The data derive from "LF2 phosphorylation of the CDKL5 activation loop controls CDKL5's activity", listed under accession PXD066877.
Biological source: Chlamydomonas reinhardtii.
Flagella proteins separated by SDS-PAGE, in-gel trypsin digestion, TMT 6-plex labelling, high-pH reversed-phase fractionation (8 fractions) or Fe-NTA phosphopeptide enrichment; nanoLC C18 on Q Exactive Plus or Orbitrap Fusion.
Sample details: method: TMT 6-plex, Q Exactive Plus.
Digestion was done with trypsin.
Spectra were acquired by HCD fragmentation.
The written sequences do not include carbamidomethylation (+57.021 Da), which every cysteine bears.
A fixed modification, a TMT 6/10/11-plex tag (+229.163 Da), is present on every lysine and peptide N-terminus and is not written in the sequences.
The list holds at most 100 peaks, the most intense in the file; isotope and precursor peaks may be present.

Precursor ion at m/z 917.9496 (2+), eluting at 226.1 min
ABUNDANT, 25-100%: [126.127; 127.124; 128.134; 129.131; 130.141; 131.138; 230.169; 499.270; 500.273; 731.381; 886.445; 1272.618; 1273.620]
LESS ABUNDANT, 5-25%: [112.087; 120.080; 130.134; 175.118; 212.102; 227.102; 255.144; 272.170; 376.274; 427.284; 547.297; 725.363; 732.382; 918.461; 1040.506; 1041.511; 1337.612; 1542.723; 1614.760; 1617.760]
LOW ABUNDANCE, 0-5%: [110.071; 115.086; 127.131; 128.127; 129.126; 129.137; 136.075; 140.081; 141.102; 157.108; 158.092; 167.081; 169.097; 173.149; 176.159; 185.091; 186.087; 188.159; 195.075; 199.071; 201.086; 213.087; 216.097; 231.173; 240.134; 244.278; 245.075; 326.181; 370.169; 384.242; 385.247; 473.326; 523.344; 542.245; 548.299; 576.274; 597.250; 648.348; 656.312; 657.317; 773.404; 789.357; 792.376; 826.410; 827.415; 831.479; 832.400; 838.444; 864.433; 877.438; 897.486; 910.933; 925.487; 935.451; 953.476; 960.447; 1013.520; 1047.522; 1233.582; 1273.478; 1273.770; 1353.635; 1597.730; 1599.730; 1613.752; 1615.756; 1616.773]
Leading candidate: PGDPETVDM(ox)TFQPR
Est. probability: 0.99
Other candidates: nothing close
Theoretical neutral mass: 1833.8770 Da
Precursor error: +4.2 ppm
Intensity explained: 68%
Bond coverage: 10 of 13
Peak identities: 112.09 (imm. R-NH3), 120.08 (imm. F), 126.13 (reporter), 127.12 (reporter), 127.13 (reporter), 128.13 (reporter), 128.13 (reporter), 129.13 (reporter), 129.13 (reporter), 129.14 (reporter), 130.13 (reporter), 130.14 (reporter), 131.14 (reporter), 157.11 (y1-H2O), 158.09 (y1-NH3), 175.12 (y1), 230.17 (intact tag), 231.17 (intact tag iso1), 255.14 (y2-NH3), 272.17 (y2), 384.24 (b2), 499.27 (b3), 500.27 (b3 iso1), 542.25 (internal-PETVD), 547.30 (y4), 548.30 (y4 iso1), 648.35 (y5), 725.36 (b5), 731.38 (y6-CH4SO), 732.38 (y6-CH4SO iso1), 826.41 (b6), 827.42 (b6 iso1), 897.49 (a7), 925.49 (b7), 1040.51 (b8), 1041.51 (b8 iso1), 1272.62 (y11-CH4SO)